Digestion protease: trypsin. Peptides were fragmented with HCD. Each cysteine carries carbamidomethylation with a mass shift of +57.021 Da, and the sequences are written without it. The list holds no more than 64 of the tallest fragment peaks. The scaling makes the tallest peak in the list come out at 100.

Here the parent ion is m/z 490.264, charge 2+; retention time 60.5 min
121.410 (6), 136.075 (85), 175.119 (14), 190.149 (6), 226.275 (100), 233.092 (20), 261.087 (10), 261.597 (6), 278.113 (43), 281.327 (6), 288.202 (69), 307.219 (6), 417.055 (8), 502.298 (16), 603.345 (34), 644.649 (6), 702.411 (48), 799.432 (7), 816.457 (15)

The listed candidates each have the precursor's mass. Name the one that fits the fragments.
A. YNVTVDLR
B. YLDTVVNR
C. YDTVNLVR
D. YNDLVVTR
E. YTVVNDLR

Answer: A (YNVTVDLR). Match counts for b and y ions: 7 for A, 2 for B, 2 for C, 4 for D and 3 for E.

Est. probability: 99%
Marked peaks: imm. Y 136.075, y2 288.202, y6 702.411, b2 278.113, y5 603.345, y4 502.298, y7 816.457, y1 175.119, b2-NH3 261.087, y7-NH3 799.432